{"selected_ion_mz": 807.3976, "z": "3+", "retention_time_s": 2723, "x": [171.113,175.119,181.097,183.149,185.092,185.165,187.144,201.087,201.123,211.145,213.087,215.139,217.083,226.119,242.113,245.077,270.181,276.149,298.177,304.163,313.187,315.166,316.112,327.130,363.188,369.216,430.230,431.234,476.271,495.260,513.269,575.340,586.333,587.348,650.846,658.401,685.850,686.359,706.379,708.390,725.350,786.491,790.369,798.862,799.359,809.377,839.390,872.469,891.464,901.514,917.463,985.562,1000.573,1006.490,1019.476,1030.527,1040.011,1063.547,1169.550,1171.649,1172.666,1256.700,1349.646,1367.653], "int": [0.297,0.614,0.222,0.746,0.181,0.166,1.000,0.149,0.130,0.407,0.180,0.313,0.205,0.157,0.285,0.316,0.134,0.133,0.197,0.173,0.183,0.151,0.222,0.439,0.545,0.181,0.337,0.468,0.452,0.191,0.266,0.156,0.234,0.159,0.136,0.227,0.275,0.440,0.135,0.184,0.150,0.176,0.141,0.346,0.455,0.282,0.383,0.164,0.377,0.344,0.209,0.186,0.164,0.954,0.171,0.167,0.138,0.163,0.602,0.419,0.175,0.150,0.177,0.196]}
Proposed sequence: TIPISAGSPDNPTYN[Deamidated]GQMVISEK (confidence 90%)
Modifications: deamidation on N15
Chemical formula: C104H166N26O38S
Calculated monoisotopic mass: 2419.1577 Da
Matched intensity: 42%
Cleavages seen: 10 of 22
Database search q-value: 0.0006
Neutral mass: 2419.171 Da
Peak annotations:
a2 187.144
b2 215.139
internal-GSP 242.113
internal-PIS 298.177
internal-PDN 327.130
y3 363.188
internal-PISA 369.216
internal-MVIS 431.234
y4 476.271
internal-PISAGS 513.269
y5 575.340
y6 706.379
y14^2 798.862
y14^2 M+1 799.359
y8 891.464
y9 1006.490
y10 1169.550
y12-H2O 1349.646
y12 1367.653

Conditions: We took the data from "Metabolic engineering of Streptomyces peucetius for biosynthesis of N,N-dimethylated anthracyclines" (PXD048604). The sample under study is from Streptomyces peucetius subsp. caesius. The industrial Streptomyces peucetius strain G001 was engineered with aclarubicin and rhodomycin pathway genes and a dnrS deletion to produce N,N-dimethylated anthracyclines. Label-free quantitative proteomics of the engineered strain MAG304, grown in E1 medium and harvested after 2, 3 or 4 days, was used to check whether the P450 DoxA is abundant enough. Peptides were generated by digestion with trypsin. For these measurements the instrument was Q Exactive HF and fragmentation was done by HCD.